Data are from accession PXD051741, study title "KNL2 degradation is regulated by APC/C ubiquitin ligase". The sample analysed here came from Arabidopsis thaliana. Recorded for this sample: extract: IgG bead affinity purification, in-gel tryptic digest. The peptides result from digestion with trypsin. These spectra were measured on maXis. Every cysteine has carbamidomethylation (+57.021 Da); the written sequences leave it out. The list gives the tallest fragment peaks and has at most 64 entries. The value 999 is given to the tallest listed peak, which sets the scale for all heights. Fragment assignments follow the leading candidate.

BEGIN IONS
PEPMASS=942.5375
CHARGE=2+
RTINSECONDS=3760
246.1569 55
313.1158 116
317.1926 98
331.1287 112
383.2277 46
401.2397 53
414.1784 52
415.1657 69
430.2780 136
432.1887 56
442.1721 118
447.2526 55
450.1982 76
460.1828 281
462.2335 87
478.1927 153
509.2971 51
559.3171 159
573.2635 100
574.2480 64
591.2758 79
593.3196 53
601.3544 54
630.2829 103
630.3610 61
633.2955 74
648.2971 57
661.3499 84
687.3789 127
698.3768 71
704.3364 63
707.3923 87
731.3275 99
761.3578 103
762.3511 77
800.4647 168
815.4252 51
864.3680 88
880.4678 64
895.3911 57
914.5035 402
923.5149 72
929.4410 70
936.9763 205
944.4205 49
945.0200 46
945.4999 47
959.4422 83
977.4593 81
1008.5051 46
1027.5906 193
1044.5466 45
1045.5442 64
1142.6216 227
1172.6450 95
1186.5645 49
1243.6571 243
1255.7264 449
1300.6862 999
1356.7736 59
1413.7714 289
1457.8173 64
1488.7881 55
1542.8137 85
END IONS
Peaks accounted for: 661.3499 y6 | 1255.7264 y12 | 1356.7736 y13 | 1457.8173 y14 | 914.5035 y9-H2O | 1027.5906 y10-H2O
Top hit: LLAETTPILATVTEGLNK
Confidence: toss-up